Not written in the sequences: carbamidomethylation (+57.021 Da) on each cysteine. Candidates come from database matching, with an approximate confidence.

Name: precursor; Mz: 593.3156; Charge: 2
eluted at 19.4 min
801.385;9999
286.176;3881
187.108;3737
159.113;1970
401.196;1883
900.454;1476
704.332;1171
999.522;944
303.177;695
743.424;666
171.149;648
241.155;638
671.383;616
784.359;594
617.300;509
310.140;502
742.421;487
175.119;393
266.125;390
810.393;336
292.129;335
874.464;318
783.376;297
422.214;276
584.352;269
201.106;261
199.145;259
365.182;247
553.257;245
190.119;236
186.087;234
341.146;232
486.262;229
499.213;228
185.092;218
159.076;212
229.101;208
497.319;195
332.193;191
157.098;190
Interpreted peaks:
157.10 → PS-CO internal
159.11 → a2
171.15 → VV-CO internal
175.12 → y1
185.09 → PS internal
186.09 → GQ internal
187.11 → b2
199.15 → VV internal
286.18 → b3
303.18 → y2
401.20 → y7++
499.21 → PSGQE internal
617.30 → y5
704.33 → y6
783.38 → y7-H2O
784.36 → y7-NH3
801.39 → y7
900.45 → y8
999.52 → y9
What it could be:
- SVVVPSGQEQR - high, 99%
Mods: none | Molecular formula: C49H84N16O18 | Calculated monoisotopic mass: 1184.6149 Da | Backbone bonds with an ion: 7 of 10

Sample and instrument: organism=Homo sapiens. Sample details: clinical group: histologically normal; time: adult; material: CD4+ T cells; extract: basic reversed-phase peptide fractionation; method: basic reversed-phase fractionation, LTQ Orbitrap Elite; fraction: 22. The peptide ions were fragmented by HCD.